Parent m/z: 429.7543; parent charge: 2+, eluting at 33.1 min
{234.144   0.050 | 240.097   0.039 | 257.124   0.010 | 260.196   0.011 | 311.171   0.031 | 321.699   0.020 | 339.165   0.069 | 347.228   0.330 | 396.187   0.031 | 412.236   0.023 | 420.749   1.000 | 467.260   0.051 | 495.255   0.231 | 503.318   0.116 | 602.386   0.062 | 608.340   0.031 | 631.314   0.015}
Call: QQVGVISK, 0.99
Modifications: none; Formula: C37H67N11O12; Monoisotopic mass: 857.4971 Da; Error: -3.5 ppm; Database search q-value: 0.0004
Assigned peaks:
234.14 → y2
347.23 → y3
503.32 → y5
602.39 → y6
257.12 → b2
240.10 → b2-NH3
339.17 → b3-NH3
396.19 → b4-NH3
495.26 → b5-NH3
608.34 → b6-NH3
420.75 → p-H2O(2+)

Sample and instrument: Digestion protease: trypsin. Acquired on LTQ Orbitrap Velos with CID.